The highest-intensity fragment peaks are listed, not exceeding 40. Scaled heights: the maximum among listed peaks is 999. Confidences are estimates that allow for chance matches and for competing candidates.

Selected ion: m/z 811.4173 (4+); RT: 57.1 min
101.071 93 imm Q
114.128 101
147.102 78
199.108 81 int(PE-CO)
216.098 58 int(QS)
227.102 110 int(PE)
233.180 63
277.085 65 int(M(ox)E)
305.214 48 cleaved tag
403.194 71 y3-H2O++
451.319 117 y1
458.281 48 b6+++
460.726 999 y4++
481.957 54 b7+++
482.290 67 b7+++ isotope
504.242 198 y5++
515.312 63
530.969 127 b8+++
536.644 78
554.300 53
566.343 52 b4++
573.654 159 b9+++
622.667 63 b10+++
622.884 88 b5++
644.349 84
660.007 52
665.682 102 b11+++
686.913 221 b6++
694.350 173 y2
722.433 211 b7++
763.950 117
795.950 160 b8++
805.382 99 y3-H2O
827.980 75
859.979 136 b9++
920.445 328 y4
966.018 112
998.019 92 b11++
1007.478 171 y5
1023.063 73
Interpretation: (tmtpro)-K(tmtpro)HQELQAM(ox)QM(ox)ELQSPEY(ph)K(tmtpro)
Probability correct: 0.99
Alternative assignments: none
Formula: C119[13C]21H228N29[15N]6O45PS2; Monoisotopic mass: 3241.6334 Da; Error: +2.1 ppm; Matched intensity: 82%; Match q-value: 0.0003; Organism: Homo sapiens; Residues the ladder does not order: K1-E4, L12-Q13, P15-E16

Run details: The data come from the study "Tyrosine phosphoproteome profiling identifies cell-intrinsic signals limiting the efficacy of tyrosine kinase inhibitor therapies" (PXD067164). Material from Homo sapiens was analysed. Tyrosine phosphoproteome profiling of tyrosine kinase-driven non-small cell lung cancer cell lines that are tolerant or sensitive to genotype-matched kinase inhibitors (MET, ALK, EGFR), comparing basal and inhibitor-treated phosphotyrosine signaling. Each run is one TMTpro multiplex combining several cell lines and treatment conditions for one driver kinase. Recorded for this sample: material: cultured cancer cells; medium: RPMI-1640 with 10% FBS; extract: phosphotyrosine peptide immunoprecipitation then Fe-NTA enrichment. Proteins were proteolysed with trypsin. Spectra were recorded on Orbitrap Exploris 480 using HCD fragmentation.